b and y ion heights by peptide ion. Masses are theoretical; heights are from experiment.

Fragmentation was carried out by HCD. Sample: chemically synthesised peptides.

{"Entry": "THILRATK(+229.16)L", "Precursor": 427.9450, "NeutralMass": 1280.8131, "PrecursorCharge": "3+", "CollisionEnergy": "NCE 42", "mz_values": [132.102, 239.114, 311.195, 352.198, 409.276, 465.819, 489.360, 522.361, 590.407, 590.890, 661.445, 692.420, 817.546], "intensity_values": [6.0, 84.0, 2.0, 12.0, 29.0, 99.0, 24.0, 100.0, 19.0, 5.0, 35.0, 2.0, 1.0], "annotation": ["y1", "b2", "b5 2+", "b3", "y5 2+", "y6 2+", "y2", "y7 2+", "y3", "y8 2+", "y4", "b6", "y5"]}

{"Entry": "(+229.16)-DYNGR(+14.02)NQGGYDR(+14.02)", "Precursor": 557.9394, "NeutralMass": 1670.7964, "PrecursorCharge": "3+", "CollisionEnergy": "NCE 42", "mz_values": [189.135, 304.162, 345.197, 425.224, 467.225, 482.246, 508.260, 524.246, 574.786, 581.268, 603.297, 622.303, 664.311, 679.325, 684.828, 709.326, 742.342, 823.369], "intensity_values": [100.0, 9.0, 27.0, 7.0, 7.0, 4.0, 18.0, 12.0, 5.0, 31.0, 9.0, 16.0, 25.0, 20.0, 4.0, 9.0, 22.0, 17.0], "annotation": ["y1", "y2", "b1", "b5 2+", "y3", "b6 2+", "b2", "y4", "b8 2+", "y5", "b9 2+", "b3", "y11 2+", "b4", "b10 2+", "y6", "b11 2+", "y7"]}

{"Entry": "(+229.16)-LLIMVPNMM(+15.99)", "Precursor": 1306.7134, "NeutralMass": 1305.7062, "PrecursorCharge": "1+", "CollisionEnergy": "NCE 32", "mz_values": [297.094, 343.254, 411.137, 456.338, 508.189, 569.422, 607.258, 700.463, 799.531, 1010.627, 1141.667], "intensity_values": [3.0, 11.0, 1.0, 25.0, 13.0, 45.0, 2.0, 100.0, 71.0, 4.0, 2.0], "annotation": ["y2", "b1", "y3", "b2", "y4", "b3", "y5", "b4", "b5", "b7", "b8"]}

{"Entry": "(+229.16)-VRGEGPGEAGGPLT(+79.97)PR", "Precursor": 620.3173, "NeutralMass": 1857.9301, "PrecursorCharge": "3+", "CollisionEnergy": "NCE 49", "mz_values": [175.119, 243.174, 271.684, 272.172, 329.239, 336.206, 364.716, 413.243, 441.753, 485.340, 506.275, 541.793, 570.304, 598.815, 647.341, 671.404, 728.425, 882.500, 1011.542, 1139.601, 1196.622], "intensity_values": [86.0, 5.0, 1.0, 100.0, 14.0, 11.0, 6.0, 3.0, 11.0, 3.0, 40.0, 12.0, 25.0, 22.0, 3.0, 5.0, 3.0, 2.0, 6.0, 2.0, 3.0], "annotation": ["y1", "b2 2+", "b3 2+", "y2", "b1", "b4 2+", "b5 2+", "b6 2+", "b7 2+", "b2", "b8 2+", "b9 2+", "b10 2+", "b11 2+", "b12 2+", "b4", "b5", "b7", "b8", "b10", "b11"]}

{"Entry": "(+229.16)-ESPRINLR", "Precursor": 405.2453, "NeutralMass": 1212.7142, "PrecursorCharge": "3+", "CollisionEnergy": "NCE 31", "mz_values": [175.119, 288.203, 350.203, 359.213, 384.746, 402.246, 406.745, 428.262, 446.245, 463.766, 515.330, 520.309, 543.298], "intensity_values": [100.0, 16.0, 41.0, 38.0, 18.0, 70.0, 6.0, 70.0, 100.0, 87.0, 71.0, 41.0, 8.0], "annotation": ["y1", "y2", "b4 2+", "b1", "y6 2+", "y3", "b5 2+", "y7 2+", "b2", "b6 2+", "y4", "b7 2+", "b3"]}

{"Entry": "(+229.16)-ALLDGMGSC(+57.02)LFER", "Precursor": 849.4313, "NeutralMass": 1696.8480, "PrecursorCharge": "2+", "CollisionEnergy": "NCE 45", "mz_values": [175.119, 301.207, 304.162, 414.291, 451.230, 527.375, 564.314, 642.402, 699.424, 724.345, 811.377, 830.464, 868.398, 887.486, 974.518, 999.439, 1056.460, 1134.548, 1171.487, 1284.571, 1397.655], "intensity_values": [66.0, 100.0, 7.0, 50.0, 7.0, 17.0, 7.0, 41.0, 50.0, 3.0, 2.0, 11.0, 4.0, 12.0, 7.0, 2.0, 34.0, 2.0, 2.0, 2.0, 1.0], "annotation": ["y1", "b1", "y2", "b2", "y3", "b3", "y4", "b4", "b5", "y5", "y6", "b6", "y7", "b7", "b8", "y8", "y9", "b9", "y10", "y11", "y12"]}

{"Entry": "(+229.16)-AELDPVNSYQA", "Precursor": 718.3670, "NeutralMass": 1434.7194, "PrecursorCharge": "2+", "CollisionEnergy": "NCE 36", "mz_values": [218.114, 301.207, 381.177, 430.250, 543.334, 658.361, 755.414, 854.482, 968.525, 1055.557, 1218.620], "intensity_values": [6.0, 3.0, 2.0, 9.0, 9.0, 100.0, 15.0, 27.0, 13.0, 9.0, 2.0], "annotation": ["y2", "b1", "y3", "b2", "b3", "b4", "b5", "b6", "b7", "b8", "b9"]}

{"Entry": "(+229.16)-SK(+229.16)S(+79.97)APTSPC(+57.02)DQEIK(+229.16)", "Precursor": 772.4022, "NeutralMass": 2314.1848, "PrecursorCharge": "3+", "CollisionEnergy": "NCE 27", "mz_values": [376.276, 421.233, 456.751, 489.360, 555.802, 559.789, 599.318, 603.305, 618.402, 702.356, 727.859, 737.874, 785.373, 849.402, 861.488, 913.923, 1021.519, 1118.571, 1403.704], "intensity_values": [47.0, 25.0, 38.0, 27.0, 17.0, 63.0, 18.0, 8.0, 16.0, 14.0, 14.0, 12.0, 100.0, 14.0, 16.0, 11.0, 8.0, 26.0, 8.0], "annotation": ["y1", "b3 2+", "b4 2+", "y2", "b6 2+", "y7 2+", "b7 2+", "y8 2+", "y3", "y10 2+", "b9 2+", "y11 2+", "b10 2+", "b11 2+", "y5", "b12 2+", "y6", "y7", "y10"]}